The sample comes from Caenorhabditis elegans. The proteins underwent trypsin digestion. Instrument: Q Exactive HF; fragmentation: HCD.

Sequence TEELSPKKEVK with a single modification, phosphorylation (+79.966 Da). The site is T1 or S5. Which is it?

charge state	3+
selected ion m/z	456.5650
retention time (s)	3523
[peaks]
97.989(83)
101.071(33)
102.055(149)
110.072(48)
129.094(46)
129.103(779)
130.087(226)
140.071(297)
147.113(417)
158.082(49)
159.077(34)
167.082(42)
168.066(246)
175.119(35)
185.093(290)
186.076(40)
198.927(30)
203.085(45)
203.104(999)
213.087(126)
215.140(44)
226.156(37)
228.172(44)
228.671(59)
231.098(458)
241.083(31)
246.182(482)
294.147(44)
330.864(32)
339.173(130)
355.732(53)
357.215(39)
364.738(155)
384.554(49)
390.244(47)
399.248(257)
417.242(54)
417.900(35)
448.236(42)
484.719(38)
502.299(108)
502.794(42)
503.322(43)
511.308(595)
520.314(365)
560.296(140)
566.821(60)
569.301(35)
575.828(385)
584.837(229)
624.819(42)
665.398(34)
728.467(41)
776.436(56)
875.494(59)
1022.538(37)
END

The answer is S5, corresponding to TEELS(ph)PKKEVK. Modification at S5 explains b2 at 231.098, y7 2+ at 448.236 and y9 2+ at 569.301; modification at T1 does not.

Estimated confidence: firm
Identified fragments: a2 203.104; y1-H2O 129.103; y2 246.182; b2 231.098; y1 147.113; y9-H3PO4 2+ 520.314; y7-H3PO4 2+ 399.248; y10-H3PO4 2+ 584.837; y1-NH3 130.087; y6 2+ 364.738; immonium E 102.055; y9-H2O 2+ 560.296; b2-H2O 213.087; y6-H2O 2+ 355.732; y2-H2O 228.172; y4 503.322; y7 2+ 448.236; y10-H2O 2+ 624.819; y6 728.467; y3-H2O 357.215; internal PK 226.156; y9 2+ 569.301